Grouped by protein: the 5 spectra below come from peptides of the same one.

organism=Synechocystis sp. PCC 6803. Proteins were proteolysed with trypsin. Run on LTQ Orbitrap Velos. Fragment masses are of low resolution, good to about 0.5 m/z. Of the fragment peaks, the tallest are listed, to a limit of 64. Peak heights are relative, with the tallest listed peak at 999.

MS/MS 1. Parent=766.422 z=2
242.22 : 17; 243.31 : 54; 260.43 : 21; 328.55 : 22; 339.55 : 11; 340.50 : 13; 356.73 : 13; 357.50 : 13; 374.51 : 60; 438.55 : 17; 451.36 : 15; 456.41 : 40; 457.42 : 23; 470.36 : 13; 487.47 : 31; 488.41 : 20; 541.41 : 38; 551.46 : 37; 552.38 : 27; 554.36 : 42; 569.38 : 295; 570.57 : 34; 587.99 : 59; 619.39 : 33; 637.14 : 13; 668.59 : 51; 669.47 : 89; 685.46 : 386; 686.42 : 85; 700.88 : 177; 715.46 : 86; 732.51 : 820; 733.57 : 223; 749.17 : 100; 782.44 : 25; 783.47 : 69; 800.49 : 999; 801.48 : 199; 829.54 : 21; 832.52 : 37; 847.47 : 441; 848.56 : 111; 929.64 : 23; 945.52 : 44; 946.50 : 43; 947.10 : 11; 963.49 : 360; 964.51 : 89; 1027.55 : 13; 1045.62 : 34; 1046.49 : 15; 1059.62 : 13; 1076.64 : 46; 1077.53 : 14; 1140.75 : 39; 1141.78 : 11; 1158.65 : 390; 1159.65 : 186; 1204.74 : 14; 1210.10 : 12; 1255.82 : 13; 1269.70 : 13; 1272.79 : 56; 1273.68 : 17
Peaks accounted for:
* 260.43 = y2 +QL
* 374.51 = y3 +N
* 487.47 = y4 +I
* 685.46 = y6 +PT
* 800.49 = y7 +D
* 963.49 = y8 +Y
* 1076.64 = y9 +I
* 456.41 = b4
* 569.38 = b5 +I
* 732.51 = b6 +Y
* 847.47 = b7 +D
* 1045.62 = b9 +PT
* 1158.65 = b10 +I
* 1272.79 = b11 +N
* 243.31 = y2-NH3
* 782.44 = y7-H2O
* 783.47 = y7-NH3
* 945.52 = y8-H2O
* 551.46 = b5-H2O
* 715.46 = b6-NH3
* 829.54 = b7-H2O
* 1140.75 = b10-H2O
* 541.41 = a5
* 570.57 = b5 M+1
* 686.42 = y6 M+1
* 733.57 = b6 M+1
* 801.48 = y7 M+1
* 848.56 = b7 M+1
* 964.51 = y8 M+1
* 1046.49 = b9 M+1
* 1077.53 = y9 M+1
* 1159.65 = b10 M+1
* 1273.68 = b11 M+1
Putative IDs:
1. LITQIYDPTINQL | 99%

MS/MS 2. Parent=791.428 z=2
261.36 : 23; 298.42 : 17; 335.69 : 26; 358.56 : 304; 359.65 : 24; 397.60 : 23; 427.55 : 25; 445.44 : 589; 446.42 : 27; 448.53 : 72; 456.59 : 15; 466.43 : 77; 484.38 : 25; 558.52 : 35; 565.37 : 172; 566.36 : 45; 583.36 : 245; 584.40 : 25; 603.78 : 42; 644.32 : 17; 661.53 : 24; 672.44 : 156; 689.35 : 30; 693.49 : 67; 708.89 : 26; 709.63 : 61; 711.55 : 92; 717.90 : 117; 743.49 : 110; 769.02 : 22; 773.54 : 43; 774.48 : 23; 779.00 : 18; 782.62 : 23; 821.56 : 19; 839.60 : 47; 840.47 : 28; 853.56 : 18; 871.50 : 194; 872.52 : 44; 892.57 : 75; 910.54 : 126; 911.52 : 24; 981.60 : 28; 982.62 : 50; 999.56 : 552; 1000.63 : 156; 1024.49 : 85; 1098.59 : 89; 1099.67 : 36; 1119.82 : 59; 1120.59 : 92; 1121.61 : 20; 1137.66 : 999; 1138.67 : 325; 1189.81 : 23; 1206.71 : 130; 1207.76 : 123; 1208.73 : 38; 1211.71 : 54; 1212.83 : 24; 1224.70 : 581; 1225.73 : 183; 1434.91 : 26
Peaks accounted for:
* 445.44 = y4
* 672.44 = y6 +NL
* 743.49 = y7 +A
* 871.50 = y8 +Q
* 999.56 = y9 +Q
* 1098.59 = y10 +V
* 1211.71 = y11 +L
* 484.38 = b5
* 583.36 = b6 +V
* 711.55 = b7 +Q
* 839.60 = b8 +Q
* 910.54 = b9 +A
* 1024.49 = b10 +N
* 1137.66 = b11 +L
* 1224.70 = b12 +S
* 1434.91 = b14 +PL
* 853.56 = y8-H2O
* 981.60 = y9-H2O
* 982.62 = y9-NH3
* 466.43 = b5-H2O
* 565.37 = b6-H2O
* 693.49 = b7-H2O
* 821.56 = b8-H2O
* 892.57 = b9-H2O
* 1120.59 = b11-NH3
* 1206.71 = b12-H2O
* 782.62 = precursor-H2O 2+
* 446.42 = y4 M+1
* 584.40 = b6 M+1
* 840.47 = b8 M+1
* 872.52 = y8 M+1
* 911.52 = b9 M+1
* 1000.63 = y9 M+1
* 1099.67 = y10 M+1
* 1121.61 = b11-NH3 M+1
* 1138.67 = b11 M+1
* 1207.76 = b12-H2O M+1
* 1212.83 = y11 M+1
* 1225.73 = b12 M+1
Putative IDs:
1. SVPSLVQQANLSPLE | 99%

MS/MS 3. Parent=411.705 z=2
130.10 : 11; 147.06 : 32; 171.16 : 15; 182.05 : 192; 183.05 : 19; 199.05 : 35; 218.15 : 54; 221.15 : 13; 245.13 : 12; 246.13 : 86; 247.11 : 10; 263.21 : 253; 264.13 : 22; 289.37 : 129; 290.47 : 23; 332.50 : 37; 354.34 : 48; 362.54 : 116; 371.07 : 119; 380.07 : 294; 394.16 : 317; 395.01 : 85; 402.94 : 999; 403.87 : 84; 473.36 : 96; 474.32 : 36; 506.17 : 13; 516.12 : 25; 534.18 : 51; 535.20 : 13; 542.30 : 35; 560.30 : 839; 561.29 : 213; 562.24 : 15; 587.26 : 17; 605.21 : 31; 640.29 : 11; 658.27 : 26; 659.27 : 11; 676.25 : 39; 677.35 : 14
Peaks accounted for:
* 147.06 = y1 +K
* 218.15 = y2 +A
* 473.36 = y5 +AIA
* 560.30 = y6 +S
* 354.34 = y7 2+ +M(+15.99)
* 263.21 = b2 +DM(+15.99)
* 534.18 = b5 +SAI
* 605.21 = b6 +A
* 676.25 = b7 +A
* 542.30 = y6-H2O
* 516.12 = b5-H2O
* 587.26 = b6-H2O
* 658.27 = b7-H2O
* 402.94 = precursor-H2O 2+
* 474.32 = y5 M+1
* 535.20 = b5 M+1
* 561.29 = y6 M+1
* 659.27 = b7-H2O M+1
* 677.35 = b7 M+1
Putative IDs:
1. DM(+15.99)SAIAAK | 99%

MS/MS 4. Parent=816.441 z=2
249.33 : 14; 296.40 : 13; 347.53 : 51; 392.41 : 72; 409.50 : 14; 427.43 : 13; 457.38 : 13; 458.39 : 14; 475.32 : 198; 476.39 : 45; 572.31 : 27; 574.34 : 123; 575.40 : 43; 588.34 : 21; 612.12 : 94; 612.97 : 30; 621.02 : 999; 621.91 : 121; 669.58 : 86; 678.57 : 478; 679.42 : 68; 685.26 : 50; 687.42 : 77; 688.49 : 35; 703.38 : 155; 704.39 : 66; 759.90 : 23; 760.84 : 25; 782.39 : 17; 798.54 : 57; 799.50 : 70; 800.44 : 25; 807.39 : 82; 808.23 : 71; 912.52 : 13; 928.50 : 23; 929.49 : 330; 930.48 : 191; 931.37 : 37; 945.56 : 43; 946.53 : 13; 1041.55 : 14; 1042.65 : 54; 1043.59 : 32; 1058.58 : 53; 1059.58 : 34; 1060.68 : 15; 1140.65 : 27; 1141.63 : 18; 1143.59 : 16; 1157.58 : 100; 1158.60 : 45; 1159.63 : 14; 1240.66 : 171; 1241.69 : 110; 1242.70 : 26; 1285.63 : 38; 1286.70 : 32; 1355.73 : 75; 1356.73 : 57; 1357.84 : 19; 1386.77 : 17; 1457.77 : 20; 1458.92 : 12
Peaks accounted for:
* 475.32 = y4
* 574.34 = y5 +V
* 687.42 = y6 +L
* 929.49 = y8 +NQ
* 1042.65 = y9 +I
* 1240.66 = y11 +PT
* 621.02 = y11 2+
* 1355.73 = y12 +D
* 678.57 = y12 2+
* 759.90 = y13 2+ +Y
* 703.38 = b6
* 945.56 = b8 +NQ
* 1058.58 = b9 +L
* 1157.58 = b10 +V
* 1285.63 = b11 +Q
* 1386.77 = b12 +T
* 1457.77 = b13 +A
* 798.54 = y7-NH3
* 612.12 = y11-H2O 2+
* 669.58 = y12-H2O 2+
* 685.26 = b6-H2O
* 799.50 = b7-H2O
* 928.50 = b8-NH3
* 1041.55 = b9-NH3
* 1140.65 = b10-NH3
* 807.39 = precursor-H2O 2+
* 476.39 = y4 M+1
* 575.40 = y5 M+1
* 688.49 = y6 M+1
* 704.39 = b6 M+1
* 930.48 = y8 M+1
* 946.53 = b8 M+1
* 1043.59 = y9 M+1
* 1059.58 = b9 M+1
* 1141.63 = b10-NH3 M+1
* 1158.60 = b10 M+1
* 1241.69 = y11 M+1
* 1286.70 = b11 M+1
* 1356.73 = y12 M+1
* 1458.92 = b13 M+1
Putative IDs:
1. IYDPTINQLVQTAR | 99%

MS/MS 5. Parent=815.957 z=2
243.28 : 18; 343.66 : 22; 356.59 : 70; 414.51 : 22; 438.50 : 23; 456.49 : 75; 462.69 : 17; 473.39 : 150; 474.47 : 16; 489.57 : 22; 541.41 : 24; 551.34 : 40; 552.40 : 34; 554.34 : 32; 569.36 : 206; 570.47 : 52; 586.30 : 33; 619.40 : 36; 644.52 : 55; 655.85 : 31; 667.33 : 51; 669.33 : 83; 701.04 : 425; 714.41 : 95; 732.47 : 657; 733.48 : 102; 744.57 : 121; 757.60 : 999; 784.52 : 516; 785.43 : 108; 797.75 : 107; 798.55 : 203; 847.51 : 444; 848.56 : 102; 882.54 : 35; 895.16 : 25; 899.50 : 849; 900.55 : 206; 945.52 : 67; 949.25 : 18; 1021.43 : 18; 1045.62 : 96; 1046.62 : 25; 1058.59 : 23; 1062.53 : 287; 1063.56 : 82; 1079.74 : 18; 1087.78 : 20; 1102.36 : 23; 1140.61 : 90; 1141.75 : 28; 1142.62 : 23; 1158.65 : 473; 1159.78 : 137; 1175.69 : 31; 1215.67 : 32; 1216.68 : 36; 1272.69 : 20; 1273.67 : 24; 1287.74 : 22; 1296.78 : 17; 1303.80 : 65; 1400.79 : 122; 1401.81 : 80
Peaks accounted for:
* 473.39 = y4
* 586.30 = y5 +I
* 784.52 = y7 +PT
* 899.50 = y8 +D
* 1062.53 = y9 +Y
* 1175.69 = y10 +I
* 1303.80 = y11 +Q
* 569.36 = b5
* 732.47 = b6 +Y
* 847.51 = b7 +D
* 1045.62 = b9 +PT
* 1158.65 = b10 +I
* 1272.69 = b11 +N
* 1400.79 = b12 +Q
* 882.54 = y8-NH3
* 551.34 = b5-H2O
* 714.41 = b6-H2O
* 1140.61 = b10-H2O
* 541.41 = a5
* 474.47 = y4 M+1
* 570.47 = b5 M+1
* 733.48 = b6 M+1
* 785.43 = y7 M+1
* 848.56 = b7 M+1
* 900.55 = y8 M+1
* 1046.62 = b9 M+1
* 1063.56 = y9 M+1
* 1159.78 = b10 M+1
* 1401.81 = b12 M+1
Putative IDs:
1. LITQIYDPTINQLV | 99%

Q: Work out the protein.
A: NAD(P)H-quinone oxidoreductase chain 4-1 (ndhD1, P32421).

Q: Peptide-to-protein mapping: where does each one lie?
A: DMSAIAAK (195-202), LITQIYDPTINQL (481-493), LITQIYDPTINQLV (481-494), IYDPTINQLVQTAR (485-498), SVPSLVQQANLSPLE (500-514).

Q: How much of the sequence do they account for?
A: The peptides include 41 of the 525 residues of the protein (8%).